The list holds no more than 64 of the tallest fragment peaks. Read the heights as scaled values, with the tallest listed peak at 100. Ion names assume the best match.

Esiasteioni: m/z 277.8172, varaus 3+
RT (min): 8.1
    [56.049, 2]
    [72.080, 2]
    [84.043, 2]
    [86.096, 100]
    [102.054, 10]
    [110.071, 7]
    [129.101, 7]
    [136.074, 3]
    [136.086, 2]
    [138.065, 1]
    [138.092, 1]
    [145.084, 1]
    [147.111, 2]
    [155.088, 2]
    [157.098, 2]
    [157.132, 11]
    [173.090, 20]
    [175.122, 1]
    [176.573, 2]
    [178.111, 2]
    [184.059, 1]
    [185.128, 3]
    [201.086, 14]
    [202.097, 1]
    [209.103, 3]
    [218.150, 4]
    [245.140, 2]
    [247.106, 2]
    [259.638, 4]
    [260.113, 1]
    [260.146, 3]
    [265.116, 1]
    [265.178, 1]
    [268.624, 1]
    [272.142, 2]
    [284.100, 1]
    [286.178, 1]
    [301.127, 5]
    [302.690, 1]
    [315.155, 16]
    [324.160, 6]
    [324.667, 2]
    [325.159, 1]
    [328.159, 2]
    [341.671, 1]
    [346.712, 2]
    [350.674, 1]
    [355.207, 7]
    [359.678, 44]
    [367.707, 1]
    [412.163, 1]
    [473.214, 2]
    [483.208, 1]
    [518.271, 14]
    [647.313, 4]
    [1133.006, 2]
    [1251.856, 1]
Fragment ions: y1 +K 147.111; y2 +A 218.150; y3 +H 355.207; y4 +Y 518.271; y4++ 259.638; y5 +E 647.313; y5++ 324.160; y6++ +A 359.678; b2 +LA 185.128; y1-H2O 129.101; y5-H2O++ 315.155; y6-H2O++ 350.674; a2 157.132; a3 286.178; parent-NH3+++ 272.142; internal-AE-CO 173.090; internal-AE 201.086; internal-HA 209.103; internal-YH 301.127; imm(E-H2O) 84.043; imm(L/I) 86.096; imm(E) 102.054; imm(H) 110.071; imm(Y) 136.074
Peptide call: LAEYHAK, 0.99
Modifications: none | Chemical formula: C38H58N10O11 | Precursor mass error: +1.3 ppm | Bonds covered: 6 of 6 | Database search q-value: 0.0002 | Observed mass: 830.430 Da

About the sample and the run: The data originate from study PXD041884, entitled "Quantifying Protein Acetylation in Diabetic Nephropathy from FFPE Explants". The origin of the sample is Homo sapiens. The sample: material: kidney explant tissue (formalin-fixed paraffin-embedded); clinical group: non-diabetic control. Proteins were digested with trypsin. These are CID spectra acquired on 6550 iFunnel Q-TOF LC/MS.